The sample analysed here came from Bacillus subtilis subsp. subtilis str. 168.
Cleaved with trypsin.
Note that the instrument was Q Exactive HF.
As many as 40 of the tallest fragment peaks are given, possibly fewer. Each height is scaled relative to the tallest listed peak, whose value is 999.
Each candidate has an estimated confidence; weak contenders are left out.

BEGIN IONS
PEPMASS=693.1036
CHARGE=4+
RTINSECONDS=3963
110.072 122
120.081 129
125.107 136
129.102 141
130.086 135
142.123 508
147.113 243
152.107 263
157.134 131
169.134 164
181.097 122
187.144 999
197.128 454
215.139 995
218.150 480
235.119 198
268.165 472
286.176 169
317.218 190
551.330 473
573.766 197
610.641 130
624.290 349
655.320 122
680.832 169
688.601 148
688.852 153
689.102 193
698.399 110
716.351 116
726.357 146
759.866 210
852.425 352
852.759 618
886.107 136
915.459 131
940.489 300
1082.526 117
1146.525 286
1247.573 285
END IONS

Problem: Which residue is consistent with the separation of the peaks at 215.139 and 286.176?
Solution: The difference is 71.037, which corresponds to alanine (A), residue mass 71.037.

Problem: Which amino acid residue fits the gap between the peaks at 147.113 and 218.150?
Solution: The spacing comes out at 71.037. That corresponds to alanine (A), residue mass 71.037.

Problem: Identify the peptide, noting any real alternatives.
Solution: LTALGEHFAPTLSALTGDEM(+15.99)FPHVAK, confident

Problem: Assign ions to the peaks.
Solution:
- imm(H), 110.072
- imm(F), 120.081
- y1-H2O, 129.102
- y1-NH3, 130.086
- y1, 147.113
- a2, 187.144
- b2-H2O, 197.128
- b2, 215.139
- y2, 218.150
- int. PH, 235.119
- b3-H2O, 268.165
- b3, 286.176
- y3, 317.218
- y5, 551.330
- y10++, 573.766
- y17+++, 610.641
- y11++, 624.290
- y12++, 680.832
- p-H2O++++, 688.601
- p-NH3++++, 688.852
- p-NH3++++ isotope, 689.102
- y6, 698.399
- y13++, 716.351
- y14++, 759.866
- y24+++, 852.425
- y24+++ isotope, 852.759
- y25+++, 886.107
- y17++, 915.459
- b9, 940.489
- y10-CH4SO, 1082.526
- y10, 1146.525
- y11, 1247.573

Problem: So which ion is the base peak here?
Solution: It is a2 at m/z 187.144: the first 2 residues (LT), charge 1+, minus CO.